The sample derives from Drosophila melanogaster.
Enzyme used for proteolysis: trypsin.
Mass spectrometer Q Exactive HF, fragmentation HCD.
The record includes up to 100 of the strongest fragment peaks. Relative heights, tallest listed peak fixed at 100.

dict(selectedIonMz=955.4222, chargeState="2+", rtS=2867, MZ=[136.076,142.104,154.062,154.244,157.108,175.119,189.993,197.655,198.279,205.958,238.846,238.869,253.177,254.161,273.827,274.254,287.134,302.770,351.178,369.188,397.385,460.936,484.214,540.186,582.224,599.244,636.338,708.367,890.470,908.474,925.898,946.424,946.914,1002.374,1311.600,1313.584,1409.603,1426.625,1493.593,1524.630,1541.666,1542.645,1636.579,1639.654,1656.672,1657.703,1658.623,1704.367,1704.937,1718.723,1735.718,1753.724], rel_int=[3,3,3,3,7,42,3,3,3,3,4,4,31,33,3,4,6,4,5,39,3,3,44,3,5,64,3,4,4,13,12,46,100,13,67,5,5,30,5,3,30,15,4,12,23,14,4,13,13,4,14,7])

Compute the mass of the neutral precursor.
That works out to 1908.830 Da: (m/z − 1.00728) × 2.

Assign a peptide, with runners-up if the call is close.
1. RPDDDGGC[Carbamidomethyl]EISGYALER (99%)

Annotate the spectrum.
Y immonium 136.076, y1-H2O 157.108, y1 175.119, b2 254.161, y2-NH3 287.134, b3-H2O 351.178, b3 369.188, b4 484.214, b5 599.244, y6 708.367, y8-H2O 890.470, y8 908.474, parent-H2O²⁺ 946.424, parent-NH3²⁺ 946.914, y12 1311.600, y13-NH3 1409.603, y13 1426.625, b14 1493.593, y14-NH3 1524.630, y14 1541.666, y15-NH3 1639.654, y15 1656.672, b16 1735.718, y16 1753.724

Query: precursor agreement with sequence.
Error in ppm: +1.4 (calculated m/z 955.4209).

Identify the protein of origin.
Bent, isoform F (bt, D1YSG0), residues 2422 to 2438; the same sequence is also encoded elsewhere (other genes: 1).

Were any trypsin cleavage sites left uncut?
No.